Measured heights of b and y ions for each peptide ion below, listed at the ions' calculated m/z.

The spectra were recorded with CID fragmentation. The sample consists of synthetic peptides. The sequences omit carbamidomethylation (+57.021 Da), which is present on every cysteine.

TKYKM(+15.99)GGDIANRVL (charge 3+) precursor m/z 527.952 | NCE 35
230.1499(0.07) b_2
231.1703(0.02) y_2
286.6794(0.01) y_5++
343.2214(0.02) y_6++
363.1862(0.03) b_6++
387.2714(0.03) y_3
391.6969(0.02) b_7++
393.2133(0.04) b_3
400.7349(0.02) y_7++
429.2456(0.01) y_8++
449.2104(0.17) b_8++
457.7563(0.02) y_9++
501.3144(0.23) y_4
505.7524(0.16) b_9++
521.3082(0.01) b_4
541.2710(0.04) b_10++
572.3515(0.34) y_5
595.3215(0.09) y_11++
598.2924(0.02) b_11++
668.3436(0.09) b_5
676.3430(0.04) b_12++
676.8532(1.00) y_12++
685.4355(0.12) y_6
725.3651(0.14) b_6
740.9007(0.02) y_13++
782.3865(0.03) b_7
800.4625(0.03) y_7
857.4839(0.01) y_8
897.4135(0.03) b_8
914.5054(0.02) y_9
1061.5408(0.02) y_10

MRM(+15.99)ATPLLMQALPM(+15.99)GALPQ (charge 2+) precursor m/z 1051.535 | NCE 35
357.2133(0.01) y_3
428.2504(0.01) y_4
485.2718(0.01) y_5
506.2214(0.05) b_4
595.2982(0.01) b_10++
607.2690(0.13) b_5
630.8167(0.05) b_11++
632.3073(0.02) y_6
687.3588(0.01) b_12++
704.3218(0.03) b_6
729.3600(0.70) y_7
809.4028(0.02) b_14++
817.4059(0.10) b_7
837.9136(0.08) b_15++
842.4440(0.17) y_8
873.4321(0.26) b_16++
913.4811(0.07) y_9
929.9741(0.67) b_17++
930.4899(0.48) b_8
978.5005(0.55) b_18++
986.0148(0.03) y_18++
1061.5304(0.09) b_9
1172.5802(0.08) y_11
1189.5890(0.10) b_10
1260.6261(0.16) b_11
1285.6643(0.06) y_12
1373.7102(1.00) b_12
1398.7484(0.03) y_13
1495.8011(0.13) y_14
1596.8488(0.05) y_15
1617.7983(0.03) b_14
1667.8859(0.01) y_16
1745.8569(0.07) b_16
1858.9410(0.35) b_17

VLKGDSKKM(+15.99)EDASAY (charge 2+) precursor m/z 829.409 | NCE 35
341.2547(0.02) b_3
411.1874(0.02) y_4
513.3031(0.06) b_5
573.2608(0.04) y_10++
600.3351(0.12) b_6
624.3187(0.16) b_11++
655.2570(0.02) y_6
659.8372(0.22) b_12++
703.3532(0.26) b_13++
723.3325(0.24) y_13++
728.4301(0.14) b_7
738.8718(1.00) b_14++
779.8745(0.54) y_14++
802.2924(0.06) y_7
856.5251(0.08) b_8
930.3873(0.08) y_8
1003.5605(0.02) b_9
1058.4823(0.02) y_9
1132.6030(0.06) b_10
1145.5143(0.16) y_10
1247.6300(0.06) b_11
1317.5627(0.10) y_12
1318.6671(0.08) b_12

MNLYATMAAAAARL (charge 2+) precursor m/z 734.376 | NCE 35
246.0907(0.03) b_2
288.2030(0.07) y_2
359.2401(0.14) y_3
430.2773(0.21) y_4
473.7606(0.02) y_10++
501.3144(0.17) y_5
522.2381(0.05) b_4
555.2922(0.03) y_11++
572.3515(0.18) y_6
593.2752(0.07) b_5
611.8343(0.17) y_12++
643.3886(0.20) y_7
668.8557(1.00) y_13++
694.3229(0.08) b_6
774.4291(0.08) y_8
825.3633(0.06) b_7
875.4767(0.14) y_9
896.4005(0.07) b_8
946.5139(0.15) y_10
967.4376(0.08) b_9
1038.4747(0.13) b_10
1109.5118(0.23) b_11
1180.5490(0.09) b_12
1222.6613(0.05) y_12
1336.6500(0.02) b_13